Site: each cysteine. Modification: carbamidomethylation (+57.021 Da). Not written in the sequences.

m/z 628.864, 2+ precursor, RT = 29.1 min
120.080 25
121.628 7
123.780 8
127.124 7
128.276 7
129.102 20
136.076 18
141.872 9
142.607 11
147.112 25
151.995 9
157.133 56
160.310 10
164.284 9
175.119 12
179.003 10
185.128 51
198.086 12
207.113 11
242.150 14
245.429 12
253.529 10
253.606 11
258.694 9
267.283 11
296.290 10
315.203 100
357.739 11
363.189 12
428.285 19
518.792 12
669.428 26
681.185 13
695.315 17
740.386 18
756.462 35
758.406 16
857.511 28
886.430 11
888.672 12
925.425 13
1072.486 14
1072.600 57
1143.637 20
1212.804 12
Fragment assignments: 147.112 y(1) +K, 315.203 y(3) +PA, 428.285 y(4) +L, 669.428 y(7) +GLA, 756.462 y(8) +S, 857.511 y(9) +T, 1072.600 y(12) +GGT, 1143.637 y(13) +A, 185.128 b(2) +LA, 242.150 b(3) +G, 758.406 b(9), 129.102 y(1)-H2O, 157.133 a(2)
Possible identities: {"LAGGTTSGLALPAK": "confident"}
Modified residues: none | Molecular formula: C55H97N15O18 | Theoretical neutral mass: 1255.7136 Da | Share of listed intensity explained: 56% | Bond coverage: 10 of 13 | Source protein: SprB (sprB, A1E5U5) | Termini: one end was not made by the enzyme | Order not fixed by the main ion series: G4-T5, G8-L9, P12-A13

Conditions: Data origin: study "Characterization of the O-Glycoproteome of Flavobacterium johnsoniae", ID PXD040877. This one is from Flavobacterium johnsoniae UW101. The sample: strain: UW101; extract: SDS-PAGE gel bands, trypsin digest. Protease used: trypsin. Source instrument: Orbitrap Fusion Lumos.